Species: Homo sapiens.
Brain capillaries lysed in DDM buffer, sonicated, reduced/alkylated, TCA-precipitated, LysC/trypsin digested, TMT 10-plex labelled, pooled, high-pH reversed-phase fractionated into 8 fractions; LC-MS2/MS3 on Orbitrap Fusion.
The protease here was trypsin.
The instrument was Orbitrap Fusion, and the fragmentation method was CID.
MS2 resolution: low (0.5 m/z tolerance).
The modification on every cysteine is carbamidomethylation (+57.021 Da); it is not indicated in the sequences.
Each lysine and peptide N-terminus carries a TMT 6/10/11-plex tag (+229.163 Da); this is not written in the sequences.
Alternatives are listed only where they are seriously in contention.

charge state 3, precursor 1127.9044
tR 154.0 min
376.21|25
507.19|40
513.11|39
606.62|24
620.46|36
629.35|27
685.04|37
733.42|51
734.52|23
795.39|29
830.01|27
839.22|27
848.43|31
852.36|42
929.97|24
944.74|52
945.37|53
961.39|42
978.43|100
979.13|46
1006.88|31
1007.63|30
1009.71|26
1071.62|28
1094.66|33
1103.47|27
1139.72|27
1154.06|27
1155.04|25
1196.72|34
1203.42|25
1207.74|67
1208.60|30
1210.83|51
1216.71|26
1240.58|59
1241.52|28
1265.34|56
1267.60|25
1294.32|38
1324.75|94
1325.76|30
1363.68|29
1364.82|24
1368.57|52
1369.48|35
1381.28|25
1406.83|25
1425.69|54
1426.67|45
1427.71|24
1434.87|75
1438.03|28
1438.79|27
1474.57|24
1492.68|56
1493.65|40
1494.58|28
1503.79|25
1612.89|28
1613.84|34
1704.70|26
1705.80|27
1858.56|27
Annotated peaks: y1 +K = 376.21, y2 +M = 507.19, y3 +I = 620.46, y4 +I = 733.42, y5 +D = 848.43, y6 +L = 961.39, y9 +CEI = 1363.68, y10 +E = 1492.68, y12 +PD = 1704.70, y14(2+) +PG = 929.97, y15(2+) +P = 978.43, y16(2+) +G = 1006.88, y18(2+) +HQ = 1139.72, y20(2+) +PG = 1216.71, y21(2+) +P = 1265.34, y25(2+) = 1434.87, b3 +GPE = 513.11, b6 +GPQ = 795.39, b7 +G = 852.36, b10 +PPG = 1103.47, b11 +H = 1240.58, b12 +Q = 1368.57, b12(2+) = 685.04, b13 +G = 1425.69, b16(2+) +PPG = 839.22, b18(2+) +PD = 945.37, b19(2+) +E = 1009.71, b21(2+) +CE = 1154.06, b22(2+) +I = 1210.83, b23(2+) +L = 1267.60, b24(2+) +D = 1324.75, b25(2+) +I = 1381.28, b26(2+) +I = 1438.03, b16-H2O(2+) = 830.01, y4 iso1 = 734.52, b11 iso1 = 1241.52, y9 iso1 = 1364.82, b12 iso1 = 1369.48, b13 iso1 = 1426.67, y10 iso1 = 1493.65, y12 iso1 = 1705.80
Likeliest peptide: GPEGPQGPPGHQGPPGPDECEILDIIMK selected as M+1
Match confidence: moderate, 75%
Also possible: GPEGPQGPPGHQ(+0.98)GPPGPDECEILDIIMK, very low, 10%
Measured neutral mass: 3380.691 Da (M+1 peak)